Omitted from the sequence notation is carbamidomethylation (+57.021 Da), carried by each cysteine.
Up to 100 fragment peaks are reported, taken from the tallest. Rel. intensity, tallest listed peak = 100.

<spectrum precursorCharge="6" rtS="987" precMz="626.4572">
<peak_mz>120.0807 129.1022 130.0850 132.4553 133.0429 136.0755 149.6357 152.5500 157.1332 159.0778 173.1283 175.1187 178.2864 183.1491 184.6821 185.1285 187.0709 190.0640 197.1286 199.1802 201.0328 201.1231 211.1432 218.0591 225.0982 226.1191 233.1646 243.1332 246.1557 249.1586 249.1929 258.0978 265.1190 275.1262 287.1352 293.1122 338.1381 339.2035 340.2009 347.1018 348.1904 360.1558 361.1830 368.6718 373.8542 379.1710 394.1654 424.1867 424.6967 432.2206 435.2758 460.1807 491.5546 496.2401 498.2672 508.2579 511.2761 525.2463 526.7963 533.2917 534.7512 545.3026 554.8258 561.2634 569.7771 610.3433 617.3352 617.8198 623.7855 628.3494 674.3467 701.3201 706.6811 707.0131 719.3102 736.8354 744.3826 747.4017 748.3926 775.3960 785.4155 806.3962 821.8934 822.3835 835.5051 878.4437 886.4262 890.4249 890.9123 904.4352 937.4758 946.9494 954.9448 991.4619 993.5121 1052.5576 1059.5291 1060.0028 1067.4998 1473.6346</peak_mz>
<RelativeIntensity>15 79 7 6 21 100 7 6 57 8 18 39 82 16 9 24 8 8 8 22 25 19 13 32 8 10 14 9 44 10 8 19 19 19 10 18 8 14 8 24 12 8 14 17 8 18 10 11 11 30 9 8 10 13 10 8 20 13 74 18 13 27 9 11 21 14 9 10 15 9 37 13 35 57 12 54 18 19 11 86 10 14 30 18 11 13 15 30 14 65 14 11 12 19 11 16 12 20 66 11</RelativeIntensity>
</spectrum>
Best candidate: GCPGHSPQDQLCGELPLQHGLPEACHMHVQHAR
Certainty: 0.90
Other candidates: none found
PTMs: only the fixed ones; Matched intensity: 27%; Bond coverage: 15 of 32; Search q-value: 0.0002; Species: Mus musculus; Measured neutral mass: 3752.700 Da; Order not fixed by the main ion series: G1-C2, P3-C12, G13-E14, P16-Q18, G20-L21, P22-E23, A24-C25, Q30-H31
Peak labels:
y18+++ isotope: 707.0131
y12++: 736.8354
y2+: 246.1557
y1+: 175.1187
y18+++: 706.6811
b2+: 218.0591
y14++: 821.8934
y15++: 890.4249
internal-CGE: 347.1018
immonium C(cam): 133.0429
y4+: 511.2761
y6+: 747.4017
y19+++: 744.3826
internal-PGHS: 379.1710
y10++: 623.7855
internal-PLQ: 339.2035
y5+: 610.3433
y21+++: 806.3962
y7+: 878.4437
y18++: 1059.5291
y12+++: 491.5546
b7-H2O++: 338.1381
b9-NH3++: 460.1807
y8++: 508.2579
a2+: 190.0640

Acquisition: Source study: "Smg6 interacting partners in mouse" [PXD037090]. The biological material was derived from Mus musculus. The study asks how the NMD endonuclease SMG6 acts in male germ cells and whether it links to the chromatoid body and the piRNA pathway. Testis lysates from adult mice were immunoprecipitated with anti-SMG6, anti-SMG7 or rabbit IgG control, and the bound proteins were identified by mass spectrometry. Sample details: material: chromatoid body from testis; genotype: Smg6 germ-cell conditional knockout (Ngn3-Cre); extract: DDX4 immunoprecipitation (chromatoid body isolation). Protein cleavage by trypsin. Measured on LTQ Orbitrap Elite (HCD).